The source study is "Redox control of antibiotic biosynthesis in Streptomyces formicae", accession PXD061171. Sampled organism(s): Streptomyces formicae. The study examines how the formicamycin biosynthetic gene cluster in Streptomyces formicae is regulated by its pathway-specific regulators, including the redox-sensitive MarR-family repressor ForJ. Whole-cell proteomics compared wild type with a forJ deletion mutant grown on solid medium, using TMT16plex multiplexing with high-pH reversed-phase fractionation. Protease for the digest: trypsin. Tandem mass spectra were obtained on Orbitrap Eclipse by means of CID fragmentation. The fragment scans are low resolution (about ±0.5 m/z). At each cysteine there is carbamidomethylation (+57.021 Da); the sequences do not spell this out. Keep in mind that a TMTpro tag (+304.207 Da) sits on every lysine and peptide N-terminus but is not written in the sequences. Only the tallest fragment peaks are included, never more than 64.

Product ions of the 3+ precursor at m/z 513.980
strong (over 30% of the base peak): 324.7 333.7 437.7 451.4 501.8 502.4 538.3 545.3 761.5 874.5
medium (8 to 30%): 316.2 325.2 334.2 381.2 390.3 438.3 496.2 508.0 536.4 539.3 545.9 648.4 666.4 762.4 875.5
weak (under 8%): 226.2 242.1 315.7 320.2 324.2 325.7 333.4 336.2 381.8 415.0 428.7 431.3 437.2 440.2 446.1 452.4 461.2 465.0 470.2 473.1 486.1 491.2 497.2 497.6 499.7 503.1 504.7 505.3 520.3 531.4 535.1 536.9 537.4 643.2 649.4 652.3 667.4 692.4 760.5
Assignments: {"y1": 451.4, "y1(2+)": 226.2, "y2": 538.3, "y3": 666.4, "y3(2+)": 333.7, "b3": 648.4, "b3(2+)": 324.7, "b4": 761.5, "b4(2+)": 381.2, "b5": 874.5, "b5(2+)": 437.7, "b6(2+)": 501.8, "b7(2+)": 545.3, "y2-18": 520.3, "b7-18(2+)": 536.4, "a2": 505.3, "y4(2+) or a1": 390.3, "precursor-18(3+)": 508.0, "y1 isotope": 452.4, "y2 isotope": 539.3, "y3 isotope": 667.4, "b4 isotope": 762.4, "b5 isotope": 875.5}
Peptide call: IDDLIQSK
Match confidence: 99%
Explained intensity: 75%; Backbone bonds with an ion: 5 of 7; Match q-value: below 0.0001; Protein: Penicillin amidase (KY5_3385c, A0A291QA90); Protein positions: 601-608; Taxon: Streptomyces formicae